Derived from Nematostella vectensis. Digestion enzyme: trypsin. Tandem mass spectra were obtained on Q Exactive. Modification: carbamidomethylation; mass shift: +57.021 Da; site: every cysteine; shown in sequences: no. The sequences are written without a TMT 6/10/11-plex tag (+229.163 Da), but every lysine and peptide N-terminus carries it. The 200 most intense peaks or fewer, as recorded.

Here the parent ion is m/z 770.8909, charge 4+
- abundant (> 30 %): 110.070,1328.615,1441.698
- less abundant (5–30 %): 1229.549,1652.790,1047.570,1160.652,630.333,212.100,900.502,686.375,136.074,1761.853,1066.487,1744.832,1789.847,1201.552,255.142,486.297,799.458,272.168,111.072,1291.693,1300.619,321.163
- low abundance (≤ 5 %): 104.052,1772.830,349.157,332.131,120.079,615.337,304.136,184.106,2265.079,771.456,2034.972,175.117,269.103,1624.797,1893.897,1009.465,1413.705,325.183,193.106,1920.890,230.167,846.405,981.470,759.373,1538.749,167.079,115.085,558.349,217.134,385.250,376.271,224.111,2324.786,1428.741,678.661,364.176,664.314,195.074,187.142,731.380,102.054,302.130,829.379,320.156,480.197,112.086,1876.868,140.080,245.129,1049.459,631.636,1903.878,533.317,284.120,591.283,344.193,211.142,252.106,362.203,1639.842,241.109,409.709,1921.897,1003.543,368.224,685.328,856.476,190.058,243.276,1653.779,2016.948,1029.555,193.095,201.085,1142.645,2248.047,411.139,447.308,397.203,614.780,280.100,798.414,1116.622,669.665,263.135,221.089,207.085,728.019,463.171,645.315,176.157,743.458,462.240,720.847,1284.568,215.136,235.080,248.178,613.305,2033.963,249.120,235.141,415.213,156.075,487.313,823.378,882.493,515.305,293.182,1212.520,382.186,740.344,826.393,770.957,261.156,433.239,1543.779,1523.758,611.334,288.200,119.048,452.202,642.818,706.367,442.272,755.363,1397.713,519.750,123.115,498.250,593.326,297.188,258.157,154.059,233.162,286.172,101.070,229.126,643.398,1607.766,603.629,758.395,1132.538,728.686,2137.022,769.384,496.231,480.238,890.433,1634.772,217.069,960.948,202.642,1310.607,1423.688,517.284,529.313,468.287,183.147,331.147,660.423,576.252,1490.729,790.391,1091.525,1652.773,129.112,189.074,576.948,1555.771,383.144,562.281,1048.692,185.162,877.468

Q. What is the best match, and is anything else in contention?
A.
- REDESYGYVLPNHMLFTIAETLPR: 99%

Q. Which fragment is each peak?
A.
175.117,y1
272.168,y2
385.250,y3
486.297,y4
615.337,y5
686.375,y6
799.458,y7
900.502,y8
1047.570,y9
1160.652,y10
1291.693,y11
1428.741,y12
1639.842,y14
515.305,b2
258.157,b2++
630.333,b3
759.373,b4
846.405,b5
1009.465,b6
1066.487,b7
1229.549,b8
1328.615,b9
1441.698,b10
1538.749,b11
1652.790,b12
1789.847,b13
1920.890,b14
960.948,b14++
2033.963,b15
678.661,b15+++
255.142,y2-NH3
368.224,y3-NH3
468.287,y4-H2O
235.141,y4-NH3++
882.493,y8-H2O
1029.555,y9-H2O
1142.645,y10-H2O
706.367,y12-NH3++
613.305,b3-NH3
829.379,b5-NH3
496.231,b6-H2O++
1049.459,b7-NH3
1212.520,b8-NH3
1310.607,b9-H2O
1423.688,b10-H2O
1634.772,b12-H2O
1772.830,b13-NH3
2016.948,b15-NH3
1132.538,b17-H2O++
487.313,a2
731.380,a4
981.470,a6
1201.552,a8
1300.619,a9
1413.705,a10
1624.797,a12
1761.853,a13
183.147,int LP-CO
184.106,int PN-CO
187.142,int TI-CO
193.095,int YG-CO
201.085,int AE
211.142,int LP
212.100,int PN
215.136,int TI
217.134,int ML-CO
221.089,int YG
224.111,int NH-CO
233.162,int LF-CO
241.109,int HM-CO
245.129,int ML
249.120,int FT
252.106,int NH
261.156,int LF
263.135,int YV
269.103,int HM
284.120,int AET-H2O
286.172,int TIA
302.130,int AET
320.156,int GYV
325.183,int LPN
344.193,int LFT-H2O
349.157,int PNH
362.203,int LFT
382.186,int HML
383.144,int NHM
415.213,int TIAE
433.239,int GYVL
462.240,int LPNH
480.197,int PNHM
740.344,int PNHMLF
102.054,immonium E
104.052,immonium M
110.070,immonium H
112.086,immonium R-NH3
120.079,immonium F
129.112,immonium R
136.074,immonium Y
230.167,intact tag
111.072,immonium H M+1
1921.897,b14 M+1

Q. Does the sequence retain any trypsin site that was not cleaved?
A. Total missed: 1 (after R1).

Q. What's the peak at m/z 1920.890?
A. m/z 1920.890: b14, the first 14 residues (REDESYGYVLPNHM), charge 1+.

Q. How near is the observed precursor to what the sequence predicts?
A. Taking 770.8983 as the calculated m/z, the error equals -9.6 ppm.

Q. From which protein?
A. Exosome complex component 10 (NEMVEDRAFT_v1g129645, A7SSB3), residues 485 to 508.